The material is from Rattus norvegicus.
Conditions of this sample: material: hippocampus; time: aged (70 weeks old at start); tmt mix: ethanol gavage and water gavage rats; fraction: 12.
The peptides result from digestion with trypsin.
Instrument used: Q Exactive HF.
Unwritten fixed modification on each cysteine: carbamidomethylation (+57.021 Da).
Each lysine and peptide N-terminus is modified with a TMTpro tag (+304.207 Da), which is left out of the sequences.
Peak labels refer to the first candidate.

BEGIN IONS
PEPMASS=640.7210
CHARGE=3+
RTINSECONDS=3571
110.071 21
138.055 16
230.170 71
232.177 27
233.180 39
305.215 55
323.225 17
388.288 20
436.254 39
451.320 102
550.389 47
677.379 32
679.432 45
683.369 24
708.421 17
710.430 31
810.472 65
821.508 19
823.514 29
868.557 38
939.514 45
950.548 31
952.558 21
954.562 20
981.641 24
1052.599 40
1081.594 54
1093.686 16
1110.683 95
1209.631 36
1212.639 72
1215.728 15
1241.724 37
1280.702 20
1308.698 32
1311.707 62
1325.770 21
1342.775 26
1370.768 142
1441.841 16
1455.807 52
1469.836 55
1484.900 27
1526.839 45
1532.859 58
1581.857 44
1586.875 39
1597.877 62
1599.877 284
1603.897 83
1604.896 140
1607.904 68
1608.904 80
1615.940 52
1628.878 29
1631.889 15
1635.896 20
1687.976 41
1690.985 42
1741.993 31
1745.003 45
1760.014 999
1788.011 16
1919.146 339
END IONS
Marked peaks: [(451.320, "y1 +K"), (550.389, "y2 +V"), (679.432, "y3 +E"), (810.472, "y4 +M"), (939.514, "y5 +E"), (1052.599, "y6 +L"), (1484.900, "y7 +K"), (436.254, "b1 +M"), (868.557, "b2 +K"), (981.641, "b3 +L"), (1110.683, "b4 +E"), (1241.724, "b5 +M"), (1370.768, "b6 +E"), (1469.836, "b7 +V"), (677.379, "b6-NH3(2+)"), (1342.775, "a6"), (1441.841, "a7"), (305.215, "tag ion")]
Possible identities: {"MKLEMEVK": "99%"}
Modified residues: only the fixed ones | Theoretical neutral mass: 1919.1406 Da | Mass error: +0.3 ppm | Share of listed intensity explained: 22% | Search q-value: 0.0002 | Precursor neutral mass: 1919.141 Da | Order not shown by the fragments: none